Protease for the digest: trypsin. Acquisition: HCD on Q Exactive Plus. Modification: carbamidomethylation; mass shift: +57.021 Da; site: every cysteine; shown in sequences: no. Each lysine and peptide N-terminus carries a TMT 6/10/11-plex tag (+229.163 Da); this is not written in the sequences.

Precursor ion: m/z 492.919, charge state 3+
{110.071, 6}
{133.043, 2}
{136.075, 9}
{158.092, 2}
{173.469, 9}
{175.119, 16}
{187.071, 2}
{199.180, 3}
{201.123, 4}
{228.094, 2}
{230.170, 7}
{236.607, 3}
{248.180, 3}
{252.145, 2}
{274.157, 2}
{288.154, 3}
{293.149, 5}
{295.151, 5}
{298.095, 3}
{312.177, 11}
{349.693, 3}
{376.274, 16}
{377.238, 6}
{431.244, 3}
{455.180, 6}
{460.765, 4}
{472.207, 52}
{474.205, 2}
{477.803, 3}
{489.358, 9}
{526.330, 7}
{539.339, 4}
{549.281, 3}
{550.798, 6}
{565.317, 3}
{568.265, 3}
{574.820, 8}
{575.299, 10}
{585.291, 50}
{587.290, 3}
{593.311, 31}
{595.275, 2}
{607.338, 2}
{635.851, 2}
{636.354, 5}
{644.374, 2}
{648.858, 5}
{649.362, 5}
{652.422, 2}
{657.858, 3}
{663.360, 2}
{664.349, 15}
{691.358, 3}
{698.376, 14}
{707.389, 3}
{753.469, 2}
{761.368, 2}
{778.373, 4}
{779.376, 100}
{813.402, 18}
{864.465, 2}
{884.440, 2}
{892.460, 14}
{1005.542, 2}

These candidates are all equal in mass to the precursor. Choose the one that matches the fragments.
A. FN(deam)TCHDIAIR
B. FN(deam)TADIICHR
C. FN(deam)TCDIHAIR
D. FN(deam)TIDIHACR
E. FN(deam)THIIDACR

FN(deam)TADIICHR, candidate B. Ion matches (b and y): 5 for A, 16 for B, 5 for C, 4 for D and 4 for E.

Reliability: 0.95
Interpreted peaks: 110.071: imm H, 133.043: imm C(cam), 158.092: y(1)-NH3, 175.119: y(1), 187.071: internal AD, 228.094: y(3)-NH3^2, 230.170: intact tag, 236.607: y(3)^2, 293.149: y(4)^2, 295.151: y(2)-NH3, 298.095: internal CH, 312.177: y(2), 349.693: y(5)^2, 377.238: b(1), 455.180: y(3)-NH3, 472.207: y(3), 565.317: a(3), 568.265: y(4)-NH3, 575.299: b(3)-H2O, 585.291: y(4), 593.311: b(3), 636.354: a(4), 664.349: b(4), 698.376: y(5), 761.368: b(5)-H2O, 779.376: b(5), 813.402: y(6), 864.465: a(6), 884.440: y(7), 892.460: b(6), 1005.542: b(7)